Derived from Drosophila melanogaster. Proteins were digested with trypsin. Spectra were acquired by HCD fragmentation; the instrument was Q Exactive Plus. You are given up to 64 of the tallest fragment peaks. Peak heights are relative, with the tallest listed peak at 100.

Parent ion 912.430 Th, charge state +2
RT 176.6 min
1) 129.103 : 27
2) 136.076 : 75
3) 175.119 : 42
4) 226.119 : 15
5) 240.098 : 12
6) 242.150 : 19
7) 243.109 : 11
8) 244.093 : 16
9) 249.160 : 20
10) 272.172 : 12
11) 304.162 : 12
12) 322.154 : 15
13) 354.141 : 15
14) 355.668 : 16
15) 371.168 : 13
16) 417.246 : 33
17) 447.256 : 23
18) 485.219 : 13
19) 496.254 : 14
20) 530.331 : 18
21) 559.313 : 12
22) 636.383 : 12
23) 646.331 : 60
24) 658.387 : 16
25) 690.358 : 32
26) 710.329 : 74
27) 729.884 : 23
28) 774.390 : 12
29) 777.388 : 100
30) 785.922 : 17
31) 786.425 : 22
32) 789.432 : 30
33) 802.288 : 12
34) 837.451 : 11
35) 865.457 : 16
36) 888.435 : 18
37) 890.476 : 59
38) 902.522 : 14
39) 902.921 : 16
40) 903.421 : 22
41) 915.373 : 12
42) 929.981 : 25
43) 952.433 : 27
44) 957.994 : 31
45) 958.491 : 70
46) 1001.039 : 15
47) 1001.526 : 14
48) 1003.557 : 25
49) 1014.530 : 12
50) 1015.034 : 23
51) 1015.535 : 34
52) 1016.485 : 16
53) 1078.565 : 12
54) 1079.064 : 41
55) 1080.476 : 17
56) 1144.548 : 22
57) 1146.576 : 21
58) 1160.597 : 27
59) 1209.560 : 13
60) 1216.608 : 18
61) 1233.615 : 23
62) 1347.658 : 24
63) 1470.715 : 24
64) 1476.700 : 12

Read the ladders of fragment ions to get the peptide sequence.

Taking the precursor at m/z 912.430 with its charge of 2+, we get a neutral mass of 1822.845 Da.

For the y series, read from the C-terminus and start from water plus a proton (19.018):
y1 175.119: +156.101 = R
y2 304.162: +129.043 = E
y3 417.246: +113.084 = L/I
y4 530.331: +113.085 = L/I
y5 658.387: +128.056 = Q
y6 789.432: +131.045 = M
y7 902.522: +113.090 = L/I
y9 1146.576: +244.054 = a gap that may be D + E (this step gives no order)
y10 1233.615: +87.039 = S
y11 1347.658: +114.043 = N
y12 1476.700: +129.042 = E
Last y -> MH+ (whole peptide): 347.15 = residues not identified by this step

Putting the steps together: [347.15]ENS[244.054]LMQLLER. This is not a full sequence. Leu and Ile weigh the same, so both are written L.

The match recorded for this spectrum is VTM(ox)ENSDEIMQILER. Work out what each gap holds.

Gap 347.15 -> VTM(ox) (347.151)
Gap 244.054 -> DE (244.070)
Total: 1822.844 Da calculated, 1822.845 Da from the precursor.

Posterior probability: 99%
Assignments: 175.119 y1; 417.246 y3; 789.432 y6; 1347.658 y11; 1233.615 y10; 903.421 precursor-18^2+; 1146.576 y9; 530.331 y4; 658.387 y5; 902.522 y7; 304.162 y2; 1476.700 y12; 1014.530 y8-17